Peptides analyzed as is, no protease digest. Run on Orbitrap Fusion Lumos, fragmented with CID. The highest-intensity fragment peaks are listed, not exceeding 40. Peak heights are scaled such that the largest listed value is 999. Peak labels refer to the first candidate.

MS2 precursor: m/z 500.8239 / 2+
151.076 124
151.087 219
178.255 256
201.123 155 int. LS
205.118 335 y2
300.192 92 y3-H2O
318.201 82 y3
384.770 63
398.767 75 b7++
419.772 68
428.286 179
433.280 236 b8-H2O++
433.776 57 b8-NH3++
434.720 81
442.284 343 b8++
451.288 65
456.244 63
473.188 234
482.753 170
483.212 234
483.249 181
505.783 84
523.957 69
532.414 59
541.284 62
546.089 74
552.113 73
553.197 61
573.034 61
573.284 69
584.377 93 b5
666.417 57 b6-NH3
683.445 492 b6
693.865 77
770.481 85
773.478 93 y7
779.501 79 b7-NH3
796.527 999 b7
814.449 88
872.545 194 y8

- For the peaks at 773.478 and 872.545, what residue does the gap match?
  Gap 99.067: valine (V), residue mass 99.068.

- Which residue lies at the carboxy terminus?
  The residue is valine (V).

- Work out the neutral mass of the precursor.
  Computed: 999.633 Da. Method: (m/z − 1.00728) × 2.

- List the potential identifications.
  KVKDLVLSV (0.99)

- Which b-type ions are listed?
  b5, b6, b7 and b8.